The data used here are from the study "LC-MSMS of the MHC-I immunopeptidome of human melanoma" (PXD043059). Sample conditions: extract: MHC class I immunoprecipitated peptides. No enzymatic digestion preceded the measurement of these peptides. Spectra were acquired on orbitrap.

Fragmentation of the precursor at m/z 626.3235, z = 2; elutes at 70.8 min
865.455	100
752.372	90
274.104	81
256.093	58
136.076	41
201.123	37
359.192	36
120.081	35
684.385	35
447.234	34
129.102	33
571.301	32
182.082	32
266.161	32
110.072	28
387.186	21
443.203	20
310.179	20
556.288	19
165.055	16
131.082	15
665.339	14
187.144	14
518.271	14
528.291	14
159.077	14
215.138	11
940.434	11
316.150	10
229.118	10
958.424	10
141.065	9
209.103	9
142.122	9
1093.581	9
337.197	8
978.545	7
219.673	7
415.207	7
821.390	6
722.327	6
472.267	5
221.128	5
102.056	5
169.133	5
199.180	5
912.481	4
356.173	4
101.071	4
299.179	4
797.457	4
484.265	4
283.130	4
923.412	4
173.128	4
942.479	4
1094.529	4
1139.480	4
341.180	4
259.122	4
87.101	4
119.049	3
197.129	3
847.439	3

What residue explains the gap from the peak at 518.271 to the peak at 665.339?
The interval measures 147.068 and matches phenylalanine (F), residue mass 147.068.

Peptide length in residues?
Length: 11 residues.

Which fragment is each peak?
182.082 is y1, 310.179 is y2, 447.234 is y3, 518.271 is y4, 665.339 is y5, 752.372 is y6, 865.455 is y7, 978.545 is y8, 1093.581 is y9, 159.077 is b2, 274.104 is b3, 387.186 is b4, 942.479 is b9, 847.439 is y7-H2O, 141.065 is b2-H2O, 256.093 is b3-H2O, 131.082 is a2, 359.192 is a4, 173.128 is int(LS-CO), 201.123 is int(LS), 209.103 is int(AH), 229.118 is int(DI), 266.161 is int(HK), 316.150 is int(SDI), 337.197 is int(AHK), 356.173 is int(FAH), 443.203 is int(SFAH), 484.265 is int(FAHK), 110.072 is imm. H, 120.081 is imm. F, 136.076 is imm. Y

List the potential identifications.
ASDILSFAHKY (0.99)

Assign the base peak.
For m/z 865.455, the assignment is y7: the last 7 residues (LSFAHKY), charge 1+.

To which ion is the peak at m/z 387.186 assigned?
m/z 387.186 corresponds to b4, i.e. the first 4 residues (ASDI), charge 1+.

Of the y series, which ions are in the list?
y1, y2, y3, y4, y5, y6, y7, y8 and y9.

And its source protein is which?
Transient receptor potential cation channel subfamily M member 1 (TRPM1, Q7Z4N2), residues 285 to 295.